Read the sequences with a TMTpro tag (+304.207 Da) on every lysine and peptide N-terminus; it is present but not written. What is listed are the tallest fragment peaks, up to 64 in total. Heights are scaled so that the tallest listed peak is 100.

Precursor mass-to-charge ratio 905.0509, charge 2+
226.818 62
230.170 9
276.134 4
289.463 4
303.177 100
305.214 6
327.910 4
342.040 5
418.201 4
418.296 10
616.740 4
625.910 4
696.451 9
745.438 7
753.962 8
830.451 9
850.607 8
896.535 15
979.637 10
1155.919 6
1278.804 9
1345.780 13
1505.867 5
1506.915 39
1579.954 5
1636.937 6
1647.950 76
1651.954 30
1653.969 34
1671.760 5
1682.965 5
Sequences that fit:
1. IKEWILDQR (probable)
Modifications: only the fixed ones
Precursor mass error: +3.7 ppm
Bonds covered: 6 of 8
Observed mass: 1808.087 Da
Ions assigned:
mz,ion
303.18,y2
305.21,whole tag
418.20,y3
418.30,b1
696.45,b6(2+)
745.44,b7-NH3(2+)
753.96,b7(2+)
830.45,y6
850.61,b2
896.54,precursor-NH3(2+)
979.64,b3
1278.80,b5
1506.92,b7

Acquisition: The enzyme used for digestion was trypsin. Acquired on Orbitrap Fusion Lumos.